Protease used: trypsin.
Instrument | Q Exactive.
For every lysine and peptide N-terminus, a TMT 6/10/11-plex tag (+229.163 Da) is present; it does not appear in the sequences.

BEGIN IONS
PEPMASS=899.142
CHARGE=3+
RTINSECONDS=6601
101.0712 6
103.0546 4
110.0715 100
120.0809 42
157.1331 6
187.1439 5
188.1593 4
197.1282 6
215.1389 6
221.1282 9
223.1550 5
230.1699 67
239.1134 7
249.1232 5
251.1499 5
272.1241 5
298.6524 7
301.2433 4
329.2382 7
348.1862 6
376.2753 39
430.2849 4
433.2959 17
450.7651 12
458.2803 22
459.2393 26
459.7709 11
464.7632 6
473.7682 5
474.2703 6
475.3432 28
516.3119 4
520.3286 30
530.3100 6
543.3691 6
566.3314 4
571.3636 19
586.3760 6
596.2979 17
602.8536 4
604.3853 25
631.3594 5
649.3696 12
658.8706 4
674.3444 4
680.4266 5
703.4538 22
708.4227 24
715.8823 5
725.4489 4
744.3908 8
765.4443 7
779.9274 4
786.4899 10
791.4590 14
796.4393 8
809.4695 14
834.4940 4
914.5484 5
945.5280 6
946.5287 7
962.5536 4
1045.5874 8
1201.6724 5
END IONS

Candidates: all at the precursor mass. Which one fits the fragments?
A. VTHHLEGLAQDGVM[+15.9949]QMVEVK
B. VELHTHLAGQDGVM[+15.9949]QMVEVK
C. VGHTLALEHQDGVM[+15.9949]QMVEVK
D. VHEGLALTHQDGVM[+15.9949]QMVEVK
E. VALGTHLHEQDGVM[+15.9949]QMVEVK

Result: B, VELHTHLAGQDGVM[+15.9949]QMVEVK. How many b and y ions does each candidate match? 12 for A, 16 for B, 9 for C, 10 for D and 9 for E.

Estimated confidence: very likely
Fragment ions: y1 376.28; y2 475.34; y3 604.39; y4 703.45; y5 834.49; y6 962.55; b1 329.24; b2 458.28; b3 571.36; b4 708.42; b5 809.47; b6 946.53; b6 2+ 473.77; b7 2+ 530.31; b11 2+ 715.88; b12 2+ 744.39; y3-H2O 586.38; y6-NH3 945.53; y7-CH4SO 1045.59; y9-CH4SO 1201.67; b5-H2O 791.46; b6-H2O 2+ 464.76; b10-H2O 2+ 649.37; a1 301.24; a2 430.28; a3 543.37; a4 680.43; int LH-CO 223.16; int HT 239.11; int LH 251.15; int DGV 272.12; immonium Q 101.07; immonium H 110.07; intact tag 230.17